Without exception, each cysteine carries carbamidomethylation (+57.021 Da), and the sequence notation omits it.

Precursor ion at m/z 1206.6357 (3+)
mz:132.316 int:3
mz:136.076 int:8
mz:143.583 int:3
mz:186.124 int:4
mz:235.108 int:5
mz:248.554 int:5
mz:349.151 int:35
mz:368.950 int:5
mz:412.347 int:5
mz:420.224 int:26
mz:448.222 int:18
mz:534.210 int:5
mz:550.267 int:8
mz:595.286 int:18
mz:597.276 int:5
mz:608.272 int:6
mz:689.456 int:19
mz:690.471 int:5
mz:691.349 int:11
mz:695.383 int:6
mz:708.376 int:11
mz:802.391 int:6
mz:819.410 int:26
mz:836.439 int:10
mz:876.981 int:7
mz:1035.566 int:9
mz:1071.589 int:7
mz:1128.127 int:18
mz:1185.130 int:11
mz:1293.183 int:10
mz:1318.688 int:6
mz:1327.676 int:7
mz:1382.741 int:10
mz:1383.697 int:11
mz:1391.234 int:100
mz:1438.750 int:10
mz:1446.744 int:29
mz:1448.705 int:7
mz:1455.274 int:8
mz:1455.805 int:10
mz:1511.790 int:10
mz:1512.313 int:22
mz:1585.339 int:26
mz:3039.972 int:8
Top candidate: YANVFLQPVTDDIAPGYHSIVQRPMDLSTIKK selected as M+1, probability 90%
Molecular formula: C164H258N42O48S | Calculated monoisotopic mass: 3615.8759 Da | Bonds covered: 11 of 31 | From protein: Bromodomain-containing protein 8 (BRD8, Q9H0E9) | Observed mass: 3616.885 Da (M+1 peak) | Stretches of unproven order: Y1-A2, P8-D11, D12-A14, P15-Y17, H18-R23, P24-D26, L27-K32
Marked peaks: 136.076: Imm-Y, 235.108: b2, 349.151: b3, 420.224: a4, 448.222: b4, 595.286: b5, 689.456: y6, 691.349: b6-NH3, 708.376: b6, 819.410: b7-NH3, 836.439: b7, 876.981: y15^2, 1035.566: y18^2, 1185.130: y21^2, 1293.183: b23^2, 1382.741: y25-NH3^2, 1391.234: y25^2, 1446.744: y26-NH3^2, 1455.274: y26^2, 1511.790: y27^2, 1585.339: y28^2

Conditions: The sample comes from Homo sapiens. Peptides were produced with trypsin as the protease. Tandem mass spectra were obtained by HCD.